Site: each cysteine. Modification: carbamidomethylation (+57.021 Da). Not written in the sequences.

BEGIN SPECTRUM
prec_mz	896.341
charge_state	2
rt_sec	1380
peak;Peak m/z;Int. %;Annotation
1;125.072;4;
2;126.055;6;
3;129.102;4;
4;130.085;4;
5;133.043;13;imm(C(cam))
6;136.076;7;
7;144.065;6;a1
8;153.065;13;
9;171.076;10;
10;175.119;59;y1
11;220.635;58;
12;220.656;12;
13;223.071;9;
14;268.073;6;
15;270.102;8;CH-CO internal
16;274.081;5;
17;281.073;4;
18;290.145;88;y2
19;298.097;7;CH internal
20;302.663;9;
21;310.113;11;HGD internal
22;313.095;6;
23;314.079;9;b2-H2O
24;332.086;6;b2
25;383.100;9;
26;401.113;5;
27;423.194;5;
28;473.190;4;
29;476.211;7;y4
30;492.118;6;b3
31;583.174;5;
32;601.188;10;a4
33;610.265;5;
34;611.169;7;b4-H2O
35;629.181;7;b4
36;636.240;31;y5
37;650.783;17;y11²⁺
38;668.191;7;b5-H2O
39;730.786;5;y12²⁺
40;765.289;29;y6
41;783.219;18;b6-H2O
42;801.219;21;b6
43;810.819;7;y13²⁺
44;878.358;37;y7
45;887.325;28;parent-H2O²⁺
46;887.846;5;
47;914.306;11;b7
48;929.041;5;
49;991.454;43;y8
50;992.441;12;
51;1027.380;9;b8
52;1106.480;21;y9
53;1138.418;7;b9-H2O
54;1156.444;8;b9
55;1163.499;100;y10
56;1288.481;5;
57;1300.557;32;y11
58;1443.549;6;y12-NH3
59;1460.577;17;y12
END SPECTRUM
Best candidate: [Acetyl]-ECCHGDLLECADDR (0.85)
Chemical formula: C68H106N22O29S3 | Calculated monoisotopic mass: 1790.6658 Da | Matched intensity: 76% | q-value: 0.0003 | Measured neutral mass: 1790.667 Da | Order not fixed by the main ion series: A11-D12

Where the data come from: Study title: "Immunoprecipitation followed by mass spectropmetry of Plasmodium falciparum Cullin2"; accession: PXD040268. Species sampled: Plasmodium falciparum 3D7. Recorded for this sample: material: asexual blood-stage parasites (saponin-isolated); genotype: PfCullin-2-cDDHA knock-in (HA-tagged); treatment: bait PfCullin-2-HA; extract: anti-HA immunoprecipitate. Digestion: trypsin. Fragmentation: HCD; instrument: Q Exactive HF.